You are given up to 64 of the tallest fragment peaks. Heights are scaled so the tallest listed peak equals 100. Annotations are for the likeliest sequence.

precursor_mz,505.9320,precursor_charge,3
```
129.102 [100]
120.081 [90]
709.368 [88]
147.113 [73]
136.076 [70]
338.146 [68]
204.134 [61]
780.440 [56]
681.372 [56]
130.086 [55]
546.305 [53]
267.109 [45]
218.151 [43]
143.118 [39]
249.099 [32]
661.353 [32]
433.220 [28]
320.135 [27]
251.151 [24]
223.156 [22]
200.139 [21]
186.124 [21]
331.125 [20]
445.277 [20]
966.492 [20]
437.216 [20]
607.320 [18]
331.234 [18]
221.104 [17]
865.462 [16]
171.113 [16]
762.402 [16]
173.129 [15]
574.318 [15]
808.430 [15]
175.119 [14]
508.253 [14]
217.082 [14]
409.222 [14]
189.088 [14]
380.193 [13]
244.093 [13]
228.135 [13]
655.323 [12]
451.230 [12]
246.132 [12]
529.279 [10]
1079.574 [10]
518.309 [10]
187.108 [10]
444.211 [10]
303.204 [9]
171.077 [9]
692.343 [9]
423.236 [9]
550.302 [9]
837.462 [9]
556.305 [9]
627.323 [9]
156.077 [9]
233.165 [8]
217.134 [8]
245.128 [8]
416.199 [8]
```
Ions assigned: 120.081: F immonium | 129.102: y1-H2O | 130.086: y1-NH3 | 143.118: a2 | 147.113: y1 | 171.113: b2 | 200.139: y2-H2O | 218.151: y2 | 320.135: int AEH-H2O | 331.125: int SEN | 331.234: y3 | 338.146: int AEH | 380.193: int EHL | 409.222: a4 | 437.216: b4 | 444.211: int SENL | 445.277: y4 | 451.230: int AEHL | 550.302: b5 | 556.305: y5-H2O | 574.318: y5 | 607.320: b6 | 661.353: y6 | 762.402: y7 | 966.492: y9 | 1079.574: y10
Likeliest peptide: VAEHLGFTSENLAK, very strong
Modifications: none
Molecular formula: C67H106N18O22
Calculated monoisotopic mass: 1514.7729 Da
Precursor error: +0.8 ppm
From protein: Transketolase (tkt, Q73N48)
Protein positions: 657-670
Protein's organism: Treponema denticola
Observed mass: 1514.774 Da

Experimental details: Sample source (organism): Treponema denticola ATCC 35405. Sample details: strain: ATCC 35405. Proteins were subjected to digestion with trypsin. Peptides were fragmented with HCD and the spectra were recorded on Q Exactive.